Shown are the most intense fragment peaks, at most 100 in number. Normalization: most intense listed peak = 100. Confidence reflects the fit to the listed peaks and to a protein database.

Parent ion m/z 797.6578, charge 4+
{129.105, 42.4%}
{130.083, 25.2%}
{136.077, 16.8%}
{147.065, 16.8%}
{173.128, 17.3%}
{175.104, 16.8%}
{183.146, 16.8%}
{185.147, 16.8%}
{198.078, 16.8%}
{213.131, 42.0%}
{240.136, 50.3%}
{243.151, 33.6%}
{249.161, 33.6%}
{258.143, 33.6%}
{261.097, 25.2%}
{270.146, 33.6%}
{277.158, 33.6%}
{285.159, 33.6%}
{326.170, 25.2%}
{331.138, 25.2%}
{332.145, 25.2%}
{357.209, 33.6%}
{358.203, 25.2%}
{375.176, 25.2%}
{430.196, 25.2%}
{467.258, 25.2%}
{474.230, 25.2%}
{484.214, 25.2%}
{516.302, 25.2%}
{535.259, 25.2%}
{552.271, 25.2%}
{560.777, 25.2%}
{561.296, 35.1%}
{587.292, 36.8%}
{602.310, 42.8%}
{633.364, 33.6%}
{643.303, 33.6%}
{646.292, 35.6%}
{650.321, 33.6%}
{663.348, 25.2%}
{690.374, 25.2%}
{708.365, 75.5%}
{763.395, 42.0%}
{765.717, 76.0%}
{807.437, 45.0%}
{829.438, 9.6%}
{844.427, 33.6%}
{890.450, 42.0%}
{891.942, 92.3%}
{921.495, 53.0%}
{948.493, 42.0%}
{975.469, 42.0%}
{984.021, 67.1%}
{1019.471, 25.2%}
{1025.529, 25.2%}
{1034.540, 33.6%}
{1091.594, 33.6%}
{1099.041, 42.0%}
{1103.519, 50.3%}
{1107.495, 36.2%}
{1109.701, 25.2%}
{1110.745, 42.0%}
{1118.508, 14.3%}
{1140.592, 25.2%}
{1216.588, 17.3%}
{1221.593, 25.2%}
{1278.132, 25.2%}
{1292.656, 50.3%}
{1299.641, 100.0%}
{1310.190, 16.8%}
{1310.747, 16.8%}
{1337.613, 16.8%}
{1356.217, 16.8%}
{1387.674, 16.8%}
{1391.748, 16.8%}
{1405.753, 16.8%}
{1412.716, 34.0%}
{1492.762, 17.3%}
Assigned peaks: 561.296 is y5, 708.365 is y6, 807.437 is y7, 921.495 is y8, 891.942 is y15^2, 948.493 is y16^2, 984.021 is y17^2, 1034.540 is y18^2, 1099.041 is y19^2, 1278.132 is y23^2, 1025.529 is y27^3, 277.158 is b2, 633.364 is b5, 690.374 is b6, 890.450 is b8, 560.777 is b10^2, 1221.593 is b11, 1292.656 is b12, 1492.762 is b14, 1140.592 is y20-H2O^2, 1103.519 is b10-NH3, 552.271 is b10-NH3^2, 602.310 is b11-H2O^2, 249.161 is a2, 332.145 is int(TET), 136.077 is imm. Y
Rank 1: IYEKVGEATETALSC[Propionamide]LVEKMNVFNSNVK
Conf.: 99%
Precursor error: +2.5 ppm
Cleavages seen: 15 of 27
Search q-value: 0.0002
Measured neutral mass: 3186.602 Da

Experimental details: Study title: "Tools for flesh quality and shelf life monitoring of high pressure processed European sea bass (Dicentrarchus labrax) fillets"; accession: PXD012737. Sample organism: Dicentrarchus labrax. The sample: run type: pooled QC. Peptides were produced with trypsin as the protease. Data were collected on TripleTOF 5600.